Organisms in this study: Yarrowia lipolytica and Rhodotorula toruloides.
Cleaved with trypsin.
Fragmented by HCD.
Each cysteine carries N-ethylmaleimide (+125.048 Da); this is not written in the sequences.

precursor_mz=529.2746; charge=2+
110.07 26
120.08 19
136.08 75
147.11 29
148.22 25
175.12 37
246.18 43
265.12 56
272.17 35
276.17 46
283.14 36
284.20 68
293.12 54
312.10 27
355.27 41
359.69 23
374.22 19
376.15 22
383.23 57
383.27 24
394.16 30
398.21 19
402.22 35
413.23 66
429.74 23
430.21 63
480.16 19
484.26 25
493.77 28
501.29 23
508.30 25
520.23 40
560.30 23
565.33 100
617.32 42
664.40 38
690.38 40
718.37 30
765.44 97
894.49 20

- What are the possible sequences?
  YETVGHVPR (prob. 0.99)

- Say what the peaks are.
  175.12 [y_1], 272.17 [y_2], 508.30 [y_4], 565.33 [y_5], 664.40 [y_6], 765.44 [y_7], 383.23 [y_7²⁺], 894.49 [y_8], 293.12 [b_2], 394.16 [b_3], 374.22 [y_7-H2O²⁺], 376.15 [b_3-H2O], 265.12 [a_2], 110.07 [Imm-H], 136.08 [Imm-Y]

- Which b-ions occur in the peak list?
  b2 and b3.

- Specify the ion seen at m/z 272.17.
  The peak at m/z 272.17 belongs to y_2, i.e. the last 2 residues (PR), charge 1+.

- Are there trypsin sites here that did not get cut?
  Missed cleavages: none.

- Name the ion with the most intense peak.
  That peak, m/z 565.33, is y_5: the last 5 residues (GHVPR), charge 1+.